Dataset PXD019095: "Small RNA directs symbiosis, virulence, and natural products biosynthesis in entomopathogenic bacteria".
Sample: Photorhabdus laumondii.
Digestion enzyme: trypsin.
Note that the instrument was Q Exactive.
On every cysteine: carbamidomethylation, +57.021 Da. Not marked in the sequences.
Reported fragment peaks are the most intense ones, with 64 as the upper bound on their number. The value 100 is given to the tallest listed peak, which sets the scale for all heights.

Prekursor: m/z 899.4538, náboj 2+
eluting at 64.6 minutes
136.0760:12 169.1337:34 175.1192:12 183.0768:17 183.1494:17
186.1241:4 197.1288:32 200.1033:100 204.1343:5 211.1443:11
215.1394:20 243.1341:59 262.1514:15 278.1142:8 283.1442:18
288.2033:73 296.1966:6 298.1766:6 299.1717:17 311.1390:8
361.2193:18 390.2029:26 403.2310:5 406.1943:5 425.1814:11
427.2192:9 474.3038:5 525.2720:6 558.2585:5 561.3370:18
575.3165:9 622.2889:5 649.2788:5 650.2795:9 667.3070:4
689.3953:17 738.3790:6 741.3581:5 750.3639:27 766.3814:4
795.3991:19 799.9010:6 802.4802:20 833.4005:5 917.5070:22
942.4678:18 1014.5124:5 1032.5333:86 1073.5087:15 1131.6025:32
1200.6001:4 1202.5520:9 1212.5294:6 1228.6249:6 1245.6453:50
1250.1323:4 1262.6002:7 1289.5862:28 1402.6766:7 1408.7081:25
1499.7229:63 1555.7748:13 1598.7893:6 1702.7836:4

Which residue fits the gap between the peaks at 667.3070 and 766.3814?
The match is valine (V): gap 99.0744, residue mass 99.0684.

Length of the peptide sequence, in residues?
A total of 15 residues.

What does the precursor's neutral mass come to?
The calculation (m/z − 1.00728) × 2 returns 1796.893 Da.

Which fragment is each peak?
ion	m/z
imm. Y	136.08
y1	175.12
a2	215.14
b2	243.13
y2	262.15
internal YN	278.11
internal FY-CO	283.14
internal FY	311.14
y3	361.22
b3	390.20
internal FYN	425.18
y4	474.30
y5	561.34
b5-NH3	650.28
b5	667.31
y6	689.40
a6	738.38
b6	766.38
y7	802.48
y8	917.51
y9	1032.53
y10	1131.60
y11-NH3	1228.62
y11	1245.65
y12	1408.71
y13	1555.77

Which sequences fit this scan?
LEFYNVDDLQSIVSR (confidence 99%)